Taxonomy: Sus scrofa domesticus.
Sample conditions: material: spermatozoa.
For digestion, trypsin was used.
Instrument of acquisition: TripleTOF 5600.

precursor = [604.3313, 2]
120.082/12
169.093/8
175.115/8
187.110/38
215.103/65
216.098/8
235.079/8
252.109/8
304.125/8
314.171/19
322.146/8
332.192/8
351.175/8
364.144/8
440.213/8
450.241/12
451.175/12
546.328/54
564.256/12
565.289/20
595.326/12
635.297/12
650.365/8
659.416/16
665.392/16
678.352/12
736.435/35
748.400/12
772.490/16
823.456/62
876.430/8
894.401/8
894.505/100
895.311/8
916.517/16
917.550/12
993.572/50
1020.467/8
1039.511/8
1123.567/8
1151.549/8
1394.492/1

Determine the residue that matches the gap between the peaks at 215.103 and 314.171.
That is a gap of 99.068, so it matches valine (V) (residue mass 99.068).

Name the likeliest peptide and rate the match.
1) DVVASAYEIIK | 0.99

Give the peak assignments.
[(187.110, "a2"), (215.103, "b2"), (314.171, "b3"), (595.326, "prec-18^2"), (665.392, "y5"), (736.435, "y6"), (823.456, "y7"), (894.505, "y8"), (993.572, "y9")]

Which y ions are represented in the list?
y5, y6, y7, y8 and y9.

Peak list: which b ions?
b2 and b3.

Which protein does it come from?
L-lactate dehydrogenase (LDHAL6B, A0A0K0KW08), residues 282 to 292.

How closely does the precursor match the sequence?
From the calculated m/z, 604.3321, an error of -1.3 ppm follows.